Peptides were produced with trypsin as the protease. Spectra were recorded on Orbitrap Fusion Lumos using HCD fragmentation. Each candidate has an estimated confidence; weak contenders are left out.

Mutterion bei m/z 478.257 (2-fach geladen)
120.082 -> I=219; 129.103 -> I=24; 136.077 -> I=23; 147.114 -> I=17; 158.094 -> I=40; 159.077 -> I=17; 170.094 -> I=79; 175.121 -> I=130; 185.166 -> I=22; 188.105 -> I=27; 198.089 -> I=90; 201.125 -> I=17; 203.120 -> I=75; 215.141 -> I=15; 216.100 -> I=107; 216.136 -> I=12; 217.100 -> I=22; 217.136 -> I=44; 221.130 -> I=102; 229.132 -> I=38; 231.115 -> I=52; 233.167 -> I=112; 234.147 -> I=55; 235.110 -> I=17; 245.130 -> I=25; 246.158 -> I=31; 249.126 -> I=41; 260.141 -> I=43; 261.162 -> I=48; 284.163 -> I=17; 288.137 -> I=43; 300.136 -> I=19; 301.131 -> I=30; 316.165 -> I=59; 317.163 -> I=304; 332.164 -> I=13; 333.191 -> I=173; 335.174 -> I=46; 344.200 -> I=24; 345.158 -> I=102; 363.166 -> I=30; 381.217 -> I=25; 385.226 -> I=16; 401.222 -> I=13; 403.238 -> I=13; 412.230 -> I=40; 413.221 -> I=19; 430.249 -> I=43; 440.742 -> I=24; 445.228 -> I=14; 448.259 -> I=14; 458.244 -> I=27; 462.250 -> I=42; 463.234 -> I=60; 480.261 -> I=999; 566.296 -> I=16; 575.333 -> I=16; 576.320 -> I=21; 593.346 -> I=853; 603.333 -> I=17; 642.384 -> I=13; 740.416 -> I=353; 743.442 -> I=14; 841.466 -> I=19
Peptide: GGTFIFSAR, probability 0.99
PTMs: none | Theoretical neutral mass: 954.4923 Da | Share of listed intensity explained: 78% | Order not fixed by the main ion series: none
Explained peaks: 120.082 (immonium F), 158.094 (y1-NH3), 159.077 (internal-GT), 175.121 (y1), 188.105 (a3), 198.089 (b3-H2O), 216.100 (b3), 217.100 (internal-FS-H2O), 221.130 (internal-TF-CO), 229.132 (y2-NH3), 231.115 (internal-TF-H2O), 233.167 (internal-FI-CO), 235.110 (internal-FS), 246.158 (y2), 249.126 (internal-TF), 261.162 (internal-FI), 316.165 (y3-NH3), 333.191 (y3), 335.174 (a4), 345.158 (b4-H2O), 363.166 (b4), 412.230 (y7-H2O^2), 440.742 (y8-H2O^2), 458.244 (b5-H2O), 462.250 (y4-H2O), 463.234 (y4-NH3), 480.261 (y4), 575.333 (y5-H2O), 576.320 (y5-NH3), 593.346 (y5), 740.416 (y6), 841.466 (y7)